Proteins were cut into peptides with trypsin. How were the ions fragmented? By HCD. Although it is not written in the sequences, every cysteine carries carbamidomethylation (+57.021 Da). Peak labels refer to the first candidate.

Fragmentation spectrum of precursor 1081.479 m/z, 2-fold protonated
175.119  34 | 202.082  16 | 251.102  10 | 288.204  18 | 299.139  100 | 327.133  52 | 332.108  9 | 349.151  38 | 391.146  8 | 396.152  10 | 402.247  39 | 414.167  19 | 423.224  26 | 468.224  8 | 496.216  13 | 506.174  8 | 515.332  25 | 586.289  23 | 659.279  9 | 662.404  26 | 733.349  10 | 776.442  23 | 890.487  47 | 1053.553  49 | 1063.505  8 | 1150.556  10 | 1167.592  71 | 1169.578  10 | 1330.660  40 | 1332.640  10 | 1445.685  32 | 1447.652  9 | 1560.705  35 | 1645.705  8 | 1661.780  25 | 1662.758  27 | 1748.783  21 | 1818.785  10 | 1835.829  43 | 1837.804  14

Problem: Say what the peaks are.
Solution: y1 (175.119), internal YS (251.102), y2 (288.204), a2 (299.139), b2 (327.133), internal TDD (332.108), internal SSTD (391.146), b3-H2O (396.152), y3 (402.247), b3 (414.167), y4 (515.332), y5 (662.404), y6 (776.442), y7 (890.487), y8 (1053.553), y9-NH3 (1150.556), y9 (1167.592), y10 (1330.660), y11 (1445.685), y12 (1560.705), y14 (1748.783), y15-NH3 (1818.785), y15 (1835.829)

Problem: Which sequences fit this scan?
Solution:
* YYSSTDDYNYNNFLNIR 0.99

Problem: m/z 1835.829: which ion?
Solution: m/z 1835.829 represents y15, namely the last 15 residues (SSTDDYNYNNFLNIR), charge 1+.

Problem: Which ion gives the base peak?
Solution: The ion at m/z 299.139 is a2, corresponding to the first 2 residues (YY), charge 1+, minus CO.

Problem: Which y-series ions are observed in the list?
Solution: y1, y2, y3, y4, y5, y6, y7, y8, y9, y10, y11, y12, y14 and y15.